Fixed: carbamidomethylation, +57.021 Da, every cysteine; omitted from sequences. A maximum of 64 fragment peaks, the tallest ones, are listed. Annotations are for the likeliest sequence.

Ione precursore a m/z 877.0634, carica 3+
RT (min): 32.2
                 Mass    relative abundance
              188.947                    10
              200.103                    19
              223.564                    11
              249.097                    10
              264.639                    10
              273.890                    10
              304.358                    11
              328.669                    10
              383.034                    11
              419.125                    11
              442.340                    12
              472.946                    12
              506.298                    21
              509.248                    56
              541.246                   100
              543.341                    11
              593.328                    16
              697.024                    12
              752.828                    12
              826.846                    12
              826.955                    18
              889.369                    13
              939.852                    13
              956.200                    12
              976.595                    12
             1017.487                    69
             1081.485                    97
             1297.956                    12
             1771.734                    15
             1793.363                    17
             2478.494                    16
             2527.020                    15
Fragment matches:
- 506.298: y4
- 593.328: y5 +S
- 1081.485: y9
- 541.246: y9^2
- 200.103: b2 +AQ
- 1017.487: y9-CH4SO
- 509.248: y9-CH4SO^2
Sequence: AQSDESVKESSTEGLPM[Oxidation]EDSPYVK
Chance of being right: 0.60

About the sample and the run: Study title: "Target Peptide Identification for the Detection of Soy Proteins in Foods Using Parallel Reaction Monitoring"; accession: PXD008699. Species of origin: Glycine max. The study sought target peptides for detecting soy protein in foods such as a cookie matrix using parallel reaction monitoring. Soy ingredients were extracted and digested and analysed by data-dependent discovery LC-MS/MS to find candidate peptides. Conditions of this sample: material: seed (soy ingredient); extract: Tris-HCl urea DTT PVPP buffer, tryptic digest. The protease here was trypsin. Acquired on Q Exactive with HCD.